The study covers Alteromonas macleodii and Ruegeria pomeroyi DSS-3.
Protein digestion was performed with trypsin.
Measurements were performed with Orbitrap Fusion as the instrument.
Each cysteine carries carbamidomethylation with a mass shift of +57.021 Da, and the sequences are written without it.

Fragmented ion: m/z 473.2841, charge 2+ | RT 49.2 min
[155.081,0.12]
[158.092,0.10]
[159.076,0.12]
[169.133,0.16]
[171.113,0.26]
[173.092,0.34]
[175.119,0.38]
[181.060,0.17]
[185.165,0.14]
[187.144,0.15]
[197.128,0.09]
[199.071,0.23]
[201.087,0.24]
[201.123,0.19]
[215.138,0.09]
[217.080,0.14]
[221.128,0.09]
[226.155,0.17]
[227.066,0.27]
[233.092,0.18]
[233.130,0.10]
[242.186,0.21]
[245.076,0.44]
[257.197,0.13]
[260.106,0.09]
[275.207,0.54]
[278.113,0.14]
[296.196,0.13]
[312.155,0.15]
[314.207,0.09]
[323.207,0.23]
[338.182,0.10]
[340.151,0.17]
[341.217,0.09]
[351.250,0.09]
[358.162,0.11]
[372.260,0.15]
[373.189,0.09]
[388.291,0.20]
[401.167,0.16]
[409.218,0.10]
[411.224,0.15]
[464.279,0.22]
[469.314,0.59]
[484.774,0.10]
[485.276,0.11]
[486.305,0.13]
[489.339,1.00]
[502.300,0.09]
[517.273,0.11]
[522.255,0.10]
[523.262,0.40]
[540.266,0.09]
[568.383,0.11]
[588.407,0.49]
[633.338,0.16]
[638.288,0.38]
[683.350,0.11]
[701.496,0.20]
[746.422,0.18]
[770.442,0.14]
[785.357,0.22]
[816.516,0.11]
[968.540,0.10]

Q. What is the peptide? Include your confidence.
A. EDLVTLKK
Assignment confidence: 0.99

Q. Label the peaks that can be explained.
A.
* 217.08 = a(2)
* 227.07 = b(2)-18
* 245.08 = b(2)
* 257.20 = y(2)-18
* 275.21 = y(2)
* 296.20 = internal LVT-18
* 314.21 = internal LVT
* 340.15 = b(3)-18
* 351.25 = y(6)^2
* 358.16 = b(3)
* 388.29 = y(3)
* 464.28 = precursor-18^2
* 489.34 = y(4)
* 540.27 = b(5)-18
* 588.41 = y(5)
* 701.50 = y(6)
* 816.52 = y(7)
Further peaks fit a co-eluting peptide: GTFDNAYR/2 at m/z 472.22, with b(2) 159.08, y(1) 175.12, y(2) 338.18, y(3) 409.22, y(4) 523.26, y(5) 638.29, y(6) 785.36